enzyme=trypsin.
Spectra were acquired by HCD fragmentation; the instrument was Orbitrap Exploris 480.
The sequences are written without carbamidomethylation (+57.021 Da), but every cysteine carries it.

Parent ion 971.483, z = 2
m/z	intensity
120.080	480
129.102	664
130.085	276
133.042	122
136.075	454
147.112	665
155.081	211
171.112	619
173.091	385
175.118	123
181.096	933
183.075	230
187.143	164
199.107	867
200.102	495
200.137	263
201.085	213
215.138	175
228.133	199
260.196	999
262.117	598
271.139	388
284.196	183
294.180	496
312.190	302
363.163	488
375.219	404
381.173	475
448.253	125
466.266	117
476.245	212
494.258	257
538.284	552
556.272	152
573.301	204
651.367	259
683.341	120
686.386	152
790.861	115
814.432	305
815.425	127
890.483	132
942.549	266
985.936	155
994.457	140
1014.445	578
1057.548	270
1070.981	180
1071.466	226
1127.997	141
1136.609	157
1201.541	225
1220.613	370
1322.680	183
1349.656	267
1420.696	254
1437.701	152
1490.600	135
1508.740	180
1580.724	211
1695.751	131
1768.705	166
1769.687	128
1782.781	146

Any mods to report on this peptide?
Yes. Mods: deamidation on N6.

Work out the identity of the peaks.
147.11 -> y1, 260.20 -> y2, 890.48 -> y8, 1136.61 -> y10, 1322.68 -> y12, 1437.70 -> y13, 1508.74 -> y14, 200.10 -> b2, 271.14 -> b3, 129.10 -> y1-H2O, 130.09 -> y1-NH3, 183.08 -> b2-NH3, 363.16 -> int(QAY), 120.08 -> imm F, 136.08 -> imm Y

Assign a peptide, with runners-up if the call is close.
AQAYAN(deam)GEFVELTEASLK
Match confidence: high

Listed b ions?
b2 and b3.